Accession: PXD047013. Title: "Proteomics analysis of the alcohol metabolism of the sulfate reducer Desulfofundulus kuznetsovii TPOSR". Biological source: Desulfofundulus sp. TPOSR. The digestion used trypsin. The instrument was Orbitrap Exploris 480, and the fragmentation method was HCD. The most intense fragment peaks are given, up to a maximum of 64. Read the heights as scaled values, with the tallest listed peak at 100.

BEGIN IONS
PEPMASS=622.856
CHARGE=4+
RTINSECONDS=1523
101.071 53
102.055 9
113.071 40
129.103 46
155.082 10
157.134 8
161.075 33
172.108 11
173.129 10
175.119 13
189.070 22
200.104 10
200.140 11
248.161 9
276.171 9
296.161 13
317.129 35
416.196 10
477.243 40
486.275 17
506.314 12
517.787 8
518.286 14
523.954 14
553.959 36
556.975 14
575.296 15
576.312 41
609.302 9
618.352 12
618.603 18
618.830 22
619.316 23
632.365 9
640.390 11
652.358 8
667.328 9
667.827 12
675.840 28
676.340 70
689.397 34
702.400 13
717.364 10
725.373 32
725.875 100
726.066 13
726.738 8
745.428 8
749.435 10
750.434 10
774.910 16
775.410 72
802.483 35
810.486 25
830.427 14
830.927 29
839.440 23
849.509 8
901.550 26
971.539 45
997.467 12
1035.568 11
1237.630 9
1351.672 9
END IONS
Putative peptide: QALADAGLEPKDIHKVILVGGSTR (tentative, 50%); else QALADAGLEPKDIHKVLLVGGSTR (tentative, 50%)
Fragment ions under the best match:
101.071: a1
576.312: y6
477.243: y5
802.483: y8
689.397: y7
901.550: y9
810.486: y15²⁺
618.603: precursor-NH3⁴⁺
702.400: y20³⁺
296.161: b3-NH3
175.119: y1
618.352: precursor-H2O⁴⁺
172.108: a2
200.104: b2
276.171: y2
609.302: b7-H2O
102.055: imm(E)